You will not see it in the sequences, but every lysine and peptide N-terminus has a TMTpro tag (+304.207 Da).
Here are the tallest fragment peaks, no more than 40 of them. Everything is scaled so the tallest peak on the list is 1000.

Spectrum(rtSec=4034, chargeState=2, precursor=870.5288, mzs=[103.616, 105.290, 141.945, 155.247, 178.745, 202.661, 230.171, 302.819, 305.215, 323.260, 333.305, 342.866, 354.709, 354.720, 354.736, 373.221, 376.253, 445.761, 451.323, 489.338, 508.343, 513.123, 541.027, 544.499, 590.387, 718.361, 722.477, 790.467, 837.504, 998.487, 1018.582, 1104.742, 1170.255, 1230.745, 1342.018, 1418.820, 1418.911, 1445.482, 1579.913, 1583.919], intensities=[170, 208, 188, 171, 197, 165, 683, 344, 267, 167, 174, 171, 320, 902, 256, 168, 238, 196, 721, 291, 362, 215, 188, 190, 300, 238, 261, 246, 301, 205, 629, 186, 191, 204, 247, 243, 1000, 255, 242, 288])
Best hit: ALTAELDTLGK
Confidence: very high
Mods: only the fixed ones
Elemental formula: C65[13C]14H136N14[15N]4O24
Monoisotopic mass: 1739.0326 Da
Error: +6.0 ppm
Intensity explained: 30%
Protein's organism: Mus musculus
Order not shown by the fragments: A4-E5, T8-L9
Interpreted peaks: 451.323 -> y1+; 1018.582 -> b7+; 508.343 -> y2+; 837.504 -> y5+; 590.387 -> b3+; 489.338 -> b2+; 305.215 -> whole tag; 722.477 -> y4+; 790.467 -> b5+; 376.253 -> b1+

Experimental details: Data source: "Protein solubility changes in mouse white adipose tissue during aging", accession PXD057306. This one is from Mus musculus. Sample details: run type: fraction series; material: white adipose tissue; fraction: basic pH reverse phase fraction 34. Peptides were generated by digestion with trypsin. Instrument and fragmentation method: Q Exactive HF, HCD.